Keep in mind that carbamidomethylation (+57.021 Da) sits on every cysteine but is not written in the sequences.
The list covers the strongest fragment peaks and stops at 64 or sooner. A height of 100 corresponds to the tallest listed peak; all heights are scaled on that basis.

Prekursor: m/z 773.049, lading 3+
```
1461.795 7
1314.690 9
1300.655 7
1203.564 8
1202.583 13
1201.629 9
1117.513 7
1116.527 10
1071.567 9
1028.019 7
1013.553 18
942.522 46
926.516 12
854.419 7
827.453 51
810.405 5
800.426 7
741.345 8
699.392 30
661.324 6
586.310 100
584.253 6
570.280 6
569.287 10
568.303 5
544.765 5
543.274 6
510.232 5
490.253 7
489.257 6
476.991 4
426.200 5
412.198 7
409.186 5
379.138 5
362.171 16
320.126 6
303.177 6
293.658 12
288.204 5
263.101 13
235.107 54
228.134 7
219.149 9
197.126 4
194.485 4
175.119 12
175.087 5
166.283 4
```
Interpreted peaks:
m/z 175.119: y1
m/z 303.177: y2
m/z 489.257: y3
m/z 586.310: y4
m/z 293.658: y4²⁺
m/z 699.392: y5
m/z 827.453: y6
m/z 926.516: y7
m/z 1013.553: y8
m/z 1201.629: y10
m/z 1461.795: y12
m/z 1028.019: y18²⁺
m/z 263.101: b2
m/z 320.126: b3
m/z 1116.527: b10
m/z 1203.564: b11
m/z 568.303: y4-H2O
m/z 569.287: y4-NH3
m/z 235.107: a2
m/z 228.134: internal-VQ
m/z 412.198: internal-PWQ
Matches: {"DFGPSSQHFLSTSVQLPWQR": "99%"}
Molecular formula: C105H153N29O31; Share of listed intensity explained: 63%; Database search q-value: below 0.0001; Protein: Utrophin (UTRN, P46939); Position in protein: 2801-2820; Taxon: Homo sapiens; Residues whose order the peaks leave open: D1-F2, P4-H8, F9-L10

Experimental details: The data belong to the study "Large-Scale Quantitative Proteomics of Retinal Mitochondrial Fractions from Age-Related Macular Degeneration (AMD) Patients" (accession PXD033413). Sample origin: Homo sapiens. Conditions of this sample: material: retinal pigment epithelium, organelle-enriched fraction; clinical group: no AMD (Minnesota Grading System stage 1). The proteins were cleaved with trypsin. The instrument was Orbitrap Fusion Lumos.